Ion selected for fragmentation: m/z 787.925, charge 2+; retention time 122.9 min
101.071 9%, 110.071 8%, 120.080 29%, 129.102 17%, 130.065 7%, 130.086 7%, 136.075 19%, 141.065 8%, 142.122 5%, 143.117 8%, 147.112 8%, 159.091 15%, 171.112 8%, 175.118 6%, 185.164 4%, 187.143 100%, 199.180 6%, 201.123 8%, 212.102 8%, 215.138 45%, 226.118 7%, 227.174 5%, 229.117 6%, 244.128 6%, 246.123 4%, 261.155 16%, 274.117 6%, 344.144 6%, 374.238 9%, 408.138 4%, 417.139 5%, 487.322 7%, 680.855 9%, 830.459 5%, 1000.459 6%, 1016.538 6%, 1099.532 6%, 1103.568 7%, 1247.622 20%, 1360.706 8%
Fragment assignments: 147.11 [y1 +K] | 261.16 [y2 +N] | 374.24 [y3 +L] | 487.32 [y4 +L] | 830.46 [y7 +DDL] | 1016.54 [y8 +W] | 1103.57 [y9 +S] | 1247.62 [y11 +GS] | 1360.71 [y12 +I] | 680.86 [y12^2] | 215.14 [b2 +TL] | 129.10 [y1-H2O] | 130.09 [y1-NH3] | 244.13 [y2-NH3] | 187.14 [a2] | 143.12 [internal IG-CO] | 171.11 [internal IG] | 199.18 [internal LI-CO] | 201.12 [internal DL-CO] | 227.17 [internal LI] | 229.12 [internal DL] | 246.12 [internal SW-CO] | 274.12 [internal SW] | 344.14 [internal DDL] | 417.14 [internal WDD] | 159.09 [W immonium]
Possible sequences:
- TLIGSSWDDLLLNK (0.99)
Modifications: none
Bond coverage: 9 of 13
From protein: Proline dehydrogenase (Bm1845, A0A0H5SCE5)
Protein positions: 271-284
Measured neutral mass: 1573.835 Da
Order not shown by the fragments: T1-L2, G4-S5, D8-L10

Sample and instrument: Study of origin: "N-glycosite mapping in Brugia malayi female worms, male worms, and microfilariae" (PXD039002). The origin of the sample is Brugia malayi. Recorded for this sample: material: microfilariae; time: microfilariae; treatment: PNGase F deglycosylation in 18O water; extract: total tryptic peptides (no enrichment). Cleaved with trypsin. The mass spectrometer used was Q Exactive, with HCD as the fragmentation method.